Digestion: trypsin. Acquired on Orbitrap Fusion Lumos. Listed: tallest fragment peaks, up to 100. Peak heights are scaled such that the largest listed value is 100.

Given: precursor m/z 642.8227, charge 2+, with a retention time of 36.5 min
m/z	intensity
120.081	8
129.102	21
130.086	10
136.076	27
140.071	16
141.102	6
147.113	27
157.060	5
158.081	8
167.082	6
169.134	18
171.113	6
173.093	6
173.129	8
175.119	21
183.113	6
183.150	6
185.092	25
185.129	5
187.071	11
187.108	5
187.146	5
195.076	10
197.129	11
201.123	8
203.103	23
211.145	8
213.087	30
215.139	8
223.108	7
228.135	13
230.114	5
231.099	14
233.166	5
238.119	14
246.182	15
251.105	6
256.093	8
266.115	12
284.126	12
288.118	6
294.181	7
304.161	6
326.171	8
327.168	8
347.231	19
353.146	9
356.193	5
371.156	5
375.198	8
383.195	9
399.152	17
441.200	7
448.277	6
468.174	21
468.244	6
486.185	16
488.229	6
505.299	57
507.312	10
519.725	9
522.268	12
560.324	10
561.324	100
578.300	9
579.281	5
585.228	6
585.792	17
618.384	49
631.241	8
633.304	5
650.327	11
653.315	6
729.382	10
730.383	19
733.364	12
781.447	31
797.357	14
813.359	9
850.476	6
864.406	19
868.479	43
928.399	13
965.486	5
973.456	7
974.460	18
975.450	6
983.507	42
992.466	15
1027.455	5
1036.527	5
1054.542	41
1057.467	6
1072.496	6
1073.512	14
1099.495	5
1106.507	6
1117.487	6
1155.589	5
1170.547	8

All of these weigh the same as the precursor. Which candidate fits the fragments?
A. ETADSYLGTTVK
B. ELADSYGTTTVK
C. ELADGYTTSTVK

It is A, ETADSYLGTTVK. Matched ions (b and y): 13 for A, 6 for B and 5 for C.

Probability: 0.99
Peak assignments: 129.102 is y1-H2O | 130.086 is y1-NH3 | 136.076 is immonium Y | 147.113 is y1 | 203.103 is a2 | 213.087 is b2-H2O | 231.099 is b2 | 246.182 is y2 | 284.126 is b3-H2O | 288.118 is TAD internal | 347.231 is y3 | 399.152 is b4-H2O | 448.277 is y4 | 486.185 is b5-H2O | 505.299 is y5 | 578.300 is y11^2+ | 618.384 is y6 | 781.447 is y7 | 850.476 is y8-H2O | 868.479 is y8 | 983.507 is y9 | 1036.527 is y10-H2O | 1054.542 is y10 | 1155.589 is y11